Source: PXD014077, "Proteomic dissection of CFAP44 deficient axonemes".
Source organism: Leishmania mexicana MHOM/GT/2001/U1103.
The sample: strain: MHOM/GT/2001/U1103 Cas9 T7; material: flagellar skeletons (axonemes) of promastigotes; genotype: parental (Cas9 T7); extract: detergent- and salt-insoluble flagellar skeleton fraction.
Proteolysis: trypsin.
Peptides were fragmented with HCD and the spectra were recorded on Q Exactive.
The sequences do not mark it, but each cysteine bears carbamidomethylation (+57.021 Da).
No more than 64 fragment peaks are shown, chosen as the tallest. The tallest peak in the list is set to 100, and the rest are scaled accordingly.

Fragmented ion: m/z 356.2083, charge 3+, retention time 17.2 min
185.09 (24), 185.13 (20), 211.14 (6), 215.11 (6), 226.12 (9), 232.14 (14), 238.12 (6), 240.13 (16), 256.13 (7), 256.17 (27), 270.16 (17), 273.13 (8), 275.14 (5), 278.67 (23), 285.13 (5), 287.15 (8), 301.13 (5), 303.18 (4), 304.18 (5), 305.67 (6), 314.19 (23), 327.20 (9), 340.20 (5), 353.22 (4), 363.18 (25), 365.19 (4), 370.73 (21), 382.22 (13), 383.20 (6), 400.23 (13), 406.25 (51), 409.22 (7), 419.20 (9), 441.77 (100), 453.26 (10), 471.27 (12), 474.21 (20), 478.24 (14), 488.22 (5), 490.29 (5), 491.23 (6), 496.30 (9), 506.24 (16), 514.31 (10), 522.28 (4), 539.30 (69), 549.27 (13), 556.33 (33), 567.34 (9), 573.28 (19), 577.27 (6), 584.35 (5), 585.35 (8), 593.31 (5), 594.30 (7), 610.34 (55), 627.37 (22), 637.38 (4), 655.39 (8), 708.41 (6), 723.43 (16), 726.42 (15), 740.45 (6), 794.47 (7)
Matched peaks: y4 at 556.33; y4²⁺ at 278.67; y5 at 627.37; y5²⁺ at 314.19; y6 at 740.45; y6²⁺ at 370.73; y7²⁺ at 406.25; y8²⁺ at 441.77; y9²⁺ at 490.29; y9³⁺ at 327.20; b2 at 185.09; b3 at 256.13; y4-NH3 at 539.30; y4-NH3²⁺ at 270.16; y5-NH3 at 610.34; y5-NH3²⁺ at 305.67; y6-NH3 at 723.43; y7-NH3 at 794.47; b3-H2O at 238.12; int(AI) at 185.13; int(PQ) at 226.12; int(PAA) at 240.13; int(AAI) at 256.17; int(PAAI) at 353.22; int(PQR) at 382.22; int(APQR) at 453.26
Top hit: SPAAIAPQRR, probability 99%
Calculated mass: 1065.6043 Da; Intensity explained: 64%; Bond coverage: 6 of 9; Protein: Uncharacterized protein (LMXM_09_1110, E9AMW2); Residues: 347-356; Precursor neutral mass: 1065.603 Da; Stretches of unproven order: P7-R10